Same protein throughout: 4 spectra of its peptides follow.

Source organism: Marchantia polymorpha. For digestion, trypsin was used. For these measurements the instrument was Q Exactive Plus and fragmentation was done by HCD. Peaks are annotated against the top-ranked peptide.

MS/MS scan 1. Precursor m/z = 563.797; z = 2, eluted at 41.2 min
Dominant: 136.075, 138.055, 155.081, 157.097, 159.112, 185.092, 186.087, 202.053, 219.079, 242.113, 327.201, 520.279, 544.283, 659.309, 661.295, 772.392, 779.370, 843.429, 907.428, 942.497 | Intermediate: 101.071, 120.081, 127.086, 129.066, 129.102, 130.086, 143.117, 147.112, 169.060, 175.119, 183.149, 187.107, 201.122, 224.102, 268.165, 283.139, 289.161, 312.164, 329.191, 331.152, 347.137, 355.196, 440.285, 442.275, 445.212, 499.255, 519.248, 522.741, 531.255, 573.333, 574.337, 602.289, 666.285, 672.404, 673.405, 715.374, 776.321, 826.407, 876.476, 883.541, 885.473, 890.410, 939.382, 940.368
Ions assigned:
175.119: y1
329.191: y3
544.283: y5
659.309: y6
772.392: y7
885.473: y8
942.497: y9
520.279: y10^2+
185.092: b2
242.113: b3
355.196: b4
312.164: y3-NH3
224.102: b3-H2O
157.097: a2
327.201: a4
268.165: internal-PGL
Assignment: SPGLIDNTPGR
Probability correct: 99%

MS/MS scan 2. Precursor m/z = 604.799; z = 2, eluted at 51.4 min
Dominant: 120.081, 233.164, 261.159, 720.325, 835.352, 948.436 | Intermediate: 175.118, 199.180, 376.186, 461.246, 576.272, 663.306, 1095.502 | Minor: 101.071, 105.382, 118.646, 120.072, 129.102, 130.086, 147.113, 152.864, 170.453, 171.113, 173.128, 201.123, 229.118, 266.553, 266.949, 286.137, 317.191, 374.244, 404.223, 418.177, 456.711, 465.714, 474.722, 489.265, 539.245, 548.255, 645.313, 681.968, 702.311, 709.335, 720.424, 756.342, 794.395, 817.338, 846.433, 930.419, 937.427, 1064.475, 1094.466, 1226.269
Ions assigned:
175.118: y1
317.191: y3
404.223: y4
461.246: y5
576.272: y6
663.306: y7
720.325: y8
835.352: y9
418.177: y9^2+
948.436: y10
474.722: y10^2+
1095.502: y11
548.255: y11^2+
261.159: b2
374.244: b3
489.265: b4
702.311: y8-H2O
817.338: y9-H2O
930.419: y10-H2O
465.714: y10-H2O^2+
539.245: y11-H2O^2+
233.164: a2
201.123: internal-LD-CO
229.118: internal-LD
286.137: internal-LDG
376.186: internal-FLD
120.081: F immonium
Assignment: IFLDGSDGSAAR
Probability correct: 99%

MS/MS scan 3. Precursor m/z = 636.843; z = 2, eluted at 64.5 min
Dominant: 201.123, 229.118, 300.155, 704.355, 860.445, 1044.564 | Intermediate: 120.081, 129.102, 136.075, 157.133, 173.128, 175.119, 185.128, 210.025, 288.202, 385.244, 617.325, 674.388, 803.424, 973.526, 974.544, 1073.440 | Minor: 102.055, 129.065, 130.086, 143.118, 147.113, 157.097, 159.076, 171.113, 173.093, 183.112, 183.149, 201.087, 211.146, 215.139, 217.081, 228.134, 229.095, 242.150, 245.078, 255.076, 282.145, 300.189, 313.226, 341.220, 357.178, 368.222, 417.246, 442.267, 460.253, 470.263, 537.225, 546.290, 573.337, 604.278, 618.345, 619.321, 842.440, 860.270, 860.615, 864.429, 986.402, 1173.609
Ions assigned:
175.119: y1
288.202: y2
417.246: y3
546.290: y4
617.325: y5
704.355: y6
803.424: y7
860.445: y8
973.526: y9
1044.564: y10
1173.609: y11
229.118: b2
300.155: b3
470.263: b5
842.440: y8-H2O
282.145: b3-H2O
201.123: a2
442.267: a5
129.102: internal-GV-CO
143.118: internal-IG-CO
157.097: internal-GV
157.133: internal-AI-CO
159.076: internal-SA
171.113: internal-IG
173.093: internal-EA-CO
185.128: internal-AI
201.087: internal-EA
242.150: internal-AIG
341.220: internal-AIGV
102.055: E immonium
Assignment: VEAIGVSAEELR
Probability correct: 99%

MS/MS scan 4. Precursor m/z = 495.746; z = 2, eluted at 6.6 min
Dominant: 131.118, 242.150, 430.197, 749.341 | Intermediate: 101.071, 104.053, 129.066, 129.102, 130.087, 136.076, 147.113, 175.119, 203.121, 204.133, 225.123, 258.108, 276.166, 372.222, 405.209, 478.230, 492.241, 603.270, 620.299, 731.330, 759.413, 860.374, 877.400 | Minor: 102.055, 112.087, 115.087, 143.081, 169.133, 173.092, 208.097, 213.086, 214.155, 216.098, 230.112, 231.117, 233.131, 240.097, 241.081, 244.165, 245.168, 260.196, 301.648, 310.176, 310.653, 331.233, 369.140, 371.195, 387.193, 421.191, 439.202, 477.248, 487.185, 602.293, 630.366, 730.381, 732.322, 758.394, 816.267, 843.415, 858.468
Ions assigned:
175.119: y1
276.166: y2
405.209: y3
492.241: y4
620.299: y5
310.653: y5^2+
749.341: y6
877.400: y7
439.202: y7^2+
242.150: b2
371.195: b3
602.293: y5-H2O
603.270: y5-NH3
301.648: y5-H2O^2+
731.330: y6-H2O
732.322: y6-NH3
860.374: y7-NH3
430.197: y7-H2O^2+
225.123: b2-NH3
214.155: a2
216.098: internal-QS
230.112: internal-QE-CO
240.097: internal-QE-H2O
258.108: internal-QE
101.071: Q immonium
102.055: E immonium
112.087: R-NH3 immonium
Assignment: IQEQSETR
Probability correct: 99%

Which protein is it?
Glabrous enhancer-binding protein-like DBD domain-containing protein (AXG93_203s1220, A0A176VIK9).

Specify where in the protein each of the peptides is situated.
IQEQSETR (117-124), SPGLIDNTPGR (163-173), IFLDGSDGSAAR (269-280), VEAIGVSAEELR (400-411).

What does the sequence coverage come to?
43/538 residues (8%).